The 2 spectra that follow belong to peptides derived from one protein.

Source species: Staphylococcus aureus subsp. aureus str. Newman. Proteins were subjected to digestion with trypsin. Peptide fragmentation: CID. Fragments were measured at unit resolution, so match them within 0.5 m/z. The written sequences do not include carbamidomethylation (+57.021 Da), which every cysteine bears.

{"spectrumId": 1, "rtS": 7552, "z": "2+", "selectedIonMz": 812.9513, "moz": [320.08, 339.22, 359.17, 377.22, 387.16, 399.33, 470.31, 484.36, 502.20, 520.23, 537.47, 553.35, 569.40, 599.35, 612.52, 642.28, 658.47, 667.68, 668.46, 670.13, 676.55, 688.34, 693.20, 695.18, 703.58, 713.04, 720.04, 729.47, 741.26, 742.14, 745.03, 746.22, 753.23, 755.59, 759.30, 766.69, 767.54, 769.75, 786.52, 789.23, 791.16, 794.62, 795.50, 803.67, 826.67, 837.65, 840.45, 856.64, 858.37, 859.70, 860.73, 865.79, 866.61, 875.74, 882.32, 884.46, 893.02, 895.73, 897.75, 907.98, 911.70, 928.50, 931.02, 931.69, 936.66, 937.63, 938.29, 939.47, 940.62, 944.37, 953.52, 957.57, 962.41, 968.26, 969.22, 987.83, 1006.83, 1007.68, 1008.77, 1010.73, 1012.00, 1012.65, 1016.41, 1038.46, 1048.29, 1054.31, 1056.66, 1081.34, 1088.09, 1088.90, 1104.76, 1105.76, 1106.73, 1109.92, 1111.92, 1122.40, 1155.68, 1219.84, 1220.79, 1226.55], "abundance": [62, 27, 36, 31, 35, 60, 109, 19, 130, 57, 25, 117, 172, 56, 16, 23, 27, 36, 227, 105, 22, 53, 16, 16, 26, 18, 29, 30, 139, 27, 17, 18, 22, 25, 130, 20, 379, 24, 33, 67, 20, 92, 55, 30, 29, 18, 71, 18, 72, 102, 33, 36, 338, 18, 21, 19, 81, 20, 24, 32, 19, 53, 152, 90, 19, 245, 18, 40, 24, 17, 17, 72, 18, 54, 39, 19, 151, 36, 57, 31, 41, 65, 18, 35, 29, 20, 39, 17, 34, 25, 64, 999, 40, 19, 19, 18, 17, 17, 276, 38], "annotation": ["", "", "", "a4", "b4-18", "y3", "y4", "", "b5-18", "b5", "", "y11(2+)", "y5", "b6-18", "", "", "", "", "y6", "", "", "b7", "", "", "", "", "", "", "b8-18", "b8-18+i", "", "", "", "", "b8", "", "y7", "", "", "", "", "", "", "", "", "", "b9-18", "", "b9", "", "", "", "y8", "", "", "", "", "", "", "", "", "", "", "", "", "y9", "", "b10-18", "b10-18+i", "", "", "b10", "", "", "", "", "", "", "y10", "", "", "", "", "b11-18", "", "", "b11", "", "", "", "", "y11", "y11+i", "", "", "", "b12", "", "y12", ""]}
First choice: EAGFDPAAVVVVATIR[Label:13C(6)15N(4)]
Confidence in the match: 99%

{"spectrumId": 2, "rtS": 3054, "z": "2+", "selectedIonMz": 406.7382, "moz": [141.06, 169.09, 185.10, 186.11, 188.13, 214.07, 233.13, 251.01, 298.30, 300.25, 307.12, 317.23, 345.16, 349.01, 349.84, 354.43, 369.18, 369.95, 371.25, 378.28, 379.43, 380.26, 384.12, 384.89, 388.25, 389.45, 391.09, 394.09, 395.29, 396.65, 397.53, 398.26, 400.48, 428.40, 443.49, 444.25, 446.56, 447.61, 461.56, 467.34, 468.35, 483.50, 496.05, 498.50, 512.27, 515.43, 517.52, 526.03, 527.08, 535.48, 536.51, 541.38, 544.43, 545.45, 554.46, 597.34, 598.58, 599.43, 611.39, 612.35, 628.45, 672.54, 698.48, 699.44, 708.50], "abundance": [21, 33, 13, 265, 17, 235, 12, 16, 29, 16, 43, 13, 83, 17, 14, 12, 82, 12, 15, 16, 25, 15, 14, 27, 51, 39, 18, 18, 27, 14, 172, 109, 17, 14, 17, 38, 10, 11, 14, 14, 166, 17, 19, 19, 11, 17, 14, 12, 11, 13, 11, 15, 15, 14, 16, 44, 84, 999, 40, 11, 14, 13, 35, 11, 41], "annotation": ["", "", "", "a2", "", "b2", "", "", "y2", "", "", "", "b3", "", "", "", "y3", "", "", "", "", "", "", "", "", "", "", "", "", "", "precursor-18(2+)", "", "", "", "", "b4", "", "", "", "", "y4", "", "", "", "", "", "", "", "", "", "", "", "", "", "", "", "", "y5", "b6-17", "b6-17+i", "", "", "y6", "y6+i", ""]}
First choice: NVMVALR[Label:13C(6)15N(4)]
Confidence in the match: 99%

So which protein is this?
Formate--tetrahydrofolate ligase (fhs, A6QHR5).

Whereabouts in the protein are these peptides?
NVMVALR (88-94), EAGFDPAAVVVVATIR (317-332).

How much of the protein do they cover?
Of the 555 residues in the protein, the peptides cover 23, or 4%.